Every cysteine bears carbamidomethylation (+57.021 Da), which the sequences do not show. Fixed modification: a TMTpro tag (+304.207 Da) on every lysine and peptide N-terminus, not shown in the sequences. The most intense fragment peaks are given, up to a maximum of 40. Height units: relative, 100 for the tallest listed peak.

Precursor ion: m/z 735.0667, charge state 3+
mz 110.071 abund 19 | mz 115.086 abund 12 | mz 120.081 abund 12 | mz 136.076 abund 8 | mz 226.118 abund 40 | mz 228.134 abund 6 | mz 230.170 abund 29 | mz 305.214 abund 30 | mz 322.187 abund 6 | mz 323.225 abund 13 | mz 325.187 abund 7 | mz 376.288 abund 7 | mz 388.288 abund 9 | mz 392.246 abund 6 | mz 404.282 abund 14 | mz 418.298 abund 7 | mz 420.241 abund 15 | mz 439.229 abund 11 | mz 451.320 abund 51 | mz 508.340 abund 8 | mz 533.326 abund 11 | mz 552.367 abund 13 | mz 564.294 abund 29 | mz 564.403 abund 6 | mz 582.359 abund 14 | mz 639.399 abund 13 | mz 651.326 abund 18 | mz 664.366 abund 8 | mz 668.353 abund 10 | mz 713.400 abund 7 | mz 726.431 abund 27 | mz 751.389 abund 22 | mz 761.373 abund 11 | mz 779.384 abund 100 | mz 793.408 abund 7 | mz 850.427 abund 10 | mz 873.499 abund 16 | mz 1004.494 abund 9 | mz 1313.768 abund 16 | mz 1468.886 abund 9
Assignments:
mz,ion
451.320,y1
552.367,y2
639.399,y3
726.431,y4
873.499,y5
392.246,b1
564.294,b3
651.326,b4
779.384,b5
1004.494,b7
761.373,b5-H2O
751.389,a5
226.118,QP internal
228.134,QV internal
325.187,PQV internal
439.229,PQVN internal
120.081,F immonium
305.214,tag ion
Interpretation: SGDSQPQVNLFSSTK
Match confidence: 0.99
Modifications: only the fixed ones
Molecular formula: C83[13C]14H157N21[15N]4O32
Mass error: +0.2 ppm
Backbone bonds with an ion: 10 of 14
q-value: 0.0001
Observed mass: 2202.178 Da
Stretches of unproven order: G2-D3, P6-Q7, V8-L10
Probable second peptide in the scan: DIMEGVTADDHMMK, charge 3, m/z 734.37; its peaks: b2 533.326, y2 582.359, b3 664.366, y3 713.400, b4 793.408, b5 850.427

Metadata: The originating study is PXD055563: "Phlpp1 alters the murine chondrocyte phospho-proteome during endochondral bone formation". Sample source (organism): Mus musculus. Conditions of this sample: material: chondrocytes; extract: total protein (unenriched); fraction: 08. Protein digestion was performed with trypsin. Run on Orbitrap Fusion Lumos.